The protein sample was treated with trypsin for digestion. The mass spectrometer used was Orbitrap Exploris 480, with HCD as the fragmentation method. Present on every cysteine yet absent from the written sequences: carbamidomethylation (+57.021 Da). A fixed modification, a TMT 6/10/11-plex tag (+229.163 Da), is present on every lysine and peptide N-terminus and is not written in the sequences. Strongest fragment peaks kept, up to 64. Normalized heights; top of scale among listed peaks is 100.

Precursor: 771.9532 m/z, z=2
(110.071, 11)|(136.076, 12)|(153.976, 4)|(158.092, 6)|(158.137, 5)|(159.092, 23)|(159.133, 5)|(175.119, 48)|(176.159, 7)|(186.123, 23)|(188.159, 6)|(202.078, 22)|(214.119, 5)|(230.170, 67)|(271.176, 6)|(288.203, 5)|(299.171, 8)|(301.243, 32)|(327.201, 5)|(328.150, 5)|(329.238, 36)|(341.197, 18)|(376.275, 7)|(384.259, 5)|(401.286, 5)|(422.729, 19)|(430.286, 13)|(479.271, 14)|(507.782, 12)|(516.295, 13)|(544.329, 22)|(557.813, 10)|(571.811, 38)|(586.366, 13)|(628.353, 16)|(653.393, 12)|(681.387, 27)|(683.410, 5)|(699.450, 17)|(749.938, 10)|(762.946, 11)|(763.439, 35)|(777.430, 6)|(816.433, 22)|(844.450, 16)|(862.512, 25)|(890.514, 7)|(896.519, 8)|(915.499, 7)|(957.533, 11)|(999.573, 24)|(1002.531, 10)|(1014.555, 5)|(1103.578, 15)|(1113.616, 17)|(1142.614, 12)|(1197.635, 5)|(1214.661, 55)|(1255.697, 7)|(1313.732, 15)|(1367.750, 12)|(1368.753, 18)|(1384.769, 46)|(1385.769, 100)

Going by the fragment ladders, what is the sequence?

Precursor neutral mass is 1541.892 Da (m/z 771.9532, charge state 2+).

y series (read from the C-terminus; start 19.018, water plus a proton):
y1 175.119: +156.101 = R
y2 288.203: +113.084 = L/I
y3 401.286: +113.083 = L/I
y5 586.366: +185.080 = a gap consistent with A + N, or G + Q
y6 699.450: +113.084 = L/I
y7 862.512: +163.062 = Y
y8 999.573: +137.061 = H
y9 1113.616: +114.043 = N
y10 1214.661: +101.045 = T
Gap from the last y ion to MH+: 328.24 = V with the terminal +229.16

Series: b; read from: N-terminus; start: a proton (1.007):
b1 329.238: +328.231 = V with the terminal +229.16
b2 430.286: +101.048 = T
b3 544.329: +114.043 = N
b4 681.387: +137.058 = H
b5 844.450: +163.063 = Y
b6 957.533: +113.083 = L/I
b7 1014.555: +57.022 = G
b8 1142.614: +128.059 = Q
b9 1255.697: +113.083 = L/I
Taking water and the last b ion from MH+ leaves 269.19 = a gap consistent with L/I + R

For the matched peptide, VTNHYLGQLIR, the calculated mass is 1541.888 Da. Note that the steps do not separate L from I.

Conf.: 0.99
Identified fragments:
230.170	whole tag
1214.661	y10
175.119	y1
571.811	b8++
329.238	b1
763.439	parent-NH3++
301.243	a1
681.387	b4
862.512	y7
999.573	y8
544.329	b3
422.729	b5++
699.450	y6
1113.616	y9
844.450	b5
628.353	b9++
479.271	b6++
586.366	y5
430.286	b2
653.393	a4
507.782	b7++
1142.614	b8
136.076	imm. Y
957.533	b6
110.071	imm. H
762.946	parent-H2O++
299.171	internal LGQ
1255.697	b9
158.092	y1-NH3
271.176	y2-NH3
1197.635	y10-NH3
1014.555	b7
384.259	y3-NH3
401.286	y3
288.203	y2